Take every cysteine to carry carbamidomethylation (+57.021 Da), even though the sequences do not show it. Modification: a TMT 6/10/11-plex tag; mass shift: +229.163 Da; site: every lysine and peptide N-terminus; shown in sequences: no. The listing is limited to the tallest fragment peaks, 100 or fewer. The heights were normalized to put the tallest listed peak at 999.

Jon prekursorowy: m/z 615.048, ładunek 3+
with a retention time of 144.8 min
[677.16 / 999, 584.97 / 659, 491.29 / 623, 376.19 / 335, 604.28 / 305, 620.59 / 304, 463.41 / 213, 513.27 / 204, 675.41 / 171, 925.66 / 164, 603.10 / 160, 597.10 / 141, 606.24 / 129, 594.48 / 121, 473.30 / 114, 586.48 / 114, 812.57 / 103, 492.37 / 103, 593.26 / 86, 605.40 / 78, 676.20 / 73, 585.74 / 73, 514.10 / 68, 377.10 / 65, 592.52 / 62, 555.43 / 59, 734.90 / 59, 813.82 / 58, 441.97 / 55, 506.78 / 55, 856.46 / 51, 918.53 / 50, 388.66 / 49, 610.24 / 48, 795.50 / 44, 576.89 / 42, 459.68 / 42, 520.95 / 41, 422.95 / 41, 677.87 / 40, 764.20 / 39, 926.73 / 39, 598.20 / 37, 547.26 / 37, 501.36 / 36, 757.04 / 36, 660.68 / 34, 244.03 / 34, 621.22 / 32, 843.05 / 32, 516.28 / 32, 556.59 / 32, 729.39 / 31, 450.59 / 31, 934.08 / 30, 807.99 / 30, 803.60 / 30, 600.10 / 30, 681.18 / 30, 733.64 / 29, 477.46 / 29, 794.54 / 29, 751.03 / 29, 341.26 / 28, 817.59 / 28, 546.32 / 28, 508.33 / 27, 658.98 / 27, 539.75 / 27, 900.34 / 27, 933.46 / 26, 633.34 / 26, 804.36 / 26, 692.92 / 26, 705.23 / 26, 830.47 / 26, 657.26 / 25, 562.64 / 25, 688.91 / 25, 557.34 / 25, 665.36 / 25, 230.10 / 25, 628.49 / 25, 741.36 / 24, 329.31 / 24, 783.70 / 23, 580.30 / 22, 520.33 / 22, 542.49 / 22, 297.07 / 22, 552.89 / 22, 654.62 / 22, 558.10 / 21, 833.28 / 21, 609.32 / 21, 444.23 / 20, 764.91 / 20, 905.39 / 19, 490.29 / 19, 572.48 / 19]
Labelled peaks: 376.19 = y1, 491.29 = y2, 604.28 = y3, 675.41 = y4, 918.53 = y6, 329.31 = b1, 513.27 = b3, 812.57 = b6, 925.66 = b7, 463.41 = b7^2, 584.97 = b9^2, 620.59 = b10^2, 677.16 = b11^2, 473.30 = y2-18, 594.48 = b4-18, 377.10 = y1 M+1, 492.37 = y2 M+1, 514.10 = b3 M+1, 605.40 = y3 M+1, 926.73 = b7 M+1
Proposed peptides: {"VLAVSLINEALDK": "99%"}
Mods: only the fixed ones | Elemental formula: C78[13C]8H149N17[15N]2O24 | Calculated monoisotopic mass: 1842.1232 Da | Intensity explained: 61% | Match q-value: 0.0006 | Protein: Ras GTPase-activating-like protein IQGAP3 (IQGAP3, Q86VI3) | Precursor neutral mass: 1842.122 Da

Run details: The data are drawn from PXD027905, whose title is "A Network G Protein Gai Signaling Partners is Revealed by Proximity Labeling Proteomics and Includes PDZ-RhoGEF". This one is from Homo sapiens. Digest: trypsin. Tandem mass spectra were obtained on Orbitrap Fusion by means of CID fragmentation. MS2 resolution: low (0.5 m/z tolerance).